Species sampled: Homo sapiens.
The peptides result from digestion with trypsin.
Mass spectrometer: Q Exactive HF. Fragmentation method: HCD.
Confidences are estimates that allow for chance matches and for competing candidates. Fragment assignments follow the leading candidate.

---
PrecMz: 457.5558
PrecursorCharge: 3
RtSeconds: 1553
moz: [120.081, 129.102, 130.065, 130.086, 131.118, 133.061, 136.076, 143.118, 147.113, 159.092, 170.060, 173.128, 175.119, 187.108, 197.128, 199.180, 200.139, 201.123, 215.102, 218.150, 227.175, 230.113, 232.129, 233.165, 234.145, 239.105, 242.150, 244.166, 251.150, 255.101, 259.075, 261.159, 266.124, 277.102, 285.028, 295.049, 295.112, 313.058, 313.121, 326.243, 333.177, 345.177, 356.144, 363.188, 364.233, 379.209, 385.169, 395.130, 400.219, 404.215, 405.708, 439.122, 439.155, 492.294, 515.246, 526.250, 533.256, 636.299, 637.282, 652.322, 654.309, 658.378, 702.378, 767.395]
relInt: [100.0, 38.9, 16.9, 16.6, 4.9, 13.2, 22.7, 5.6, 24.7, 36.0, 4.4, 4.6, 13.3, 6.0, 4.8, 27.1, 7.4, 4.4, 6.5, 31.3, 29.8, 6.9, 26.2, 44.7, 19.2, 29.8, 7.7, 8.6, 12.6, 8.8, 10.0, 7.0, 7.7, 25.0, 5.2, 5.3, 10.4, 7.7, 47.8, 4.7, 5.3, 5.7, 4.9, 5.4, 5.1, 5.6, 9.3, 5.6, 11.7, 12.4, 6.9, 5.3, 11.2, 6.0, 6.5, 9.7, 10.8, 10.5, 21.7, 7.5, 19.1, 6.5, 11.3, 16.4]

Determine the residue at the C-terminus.
Residue: lysine (K).

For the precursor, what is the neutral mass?
With 1.00728 as the proton mass, (m/z − 1.00728) × 3 = 1369.646 Da.

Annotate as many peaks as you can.
147.113: y(1)+
218.150: y(2)+
333.177: y(3)+
404.215: y(4)+
533.256: y(5)+
227.175: b(2)+
364.233: b(3)+
492.294: b(4)+
652.322: b(5)+
129.102: y(1)-H2O+
130.086: y(1)-NH3+
200.139: y(2)-H2O+
201.123: y(2)-NH3+
515.246: y(5)-H2O+
199.180: a(2)+
379.209: internal LHQ
159.092: immonium W

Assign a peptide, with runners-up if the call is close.
LLHQC[+57.0215]WEADAK
Confidence in the match: 0.99

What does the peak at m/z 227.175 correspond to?
The signal at m/z 227.175 corresponds to b(2)+, namely the first 2 residues (LL), charge 1+.

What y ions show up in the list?
y1, y2, y3, y4 and y5.

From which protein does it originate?
Mitogen-activated protein kinase kinase kinase 20 (MAP3K20, Q9NYL2), residues 238 to 248.

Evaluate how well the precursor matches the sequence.
Expected m/z 457.5556; deviation +0.5 ppm.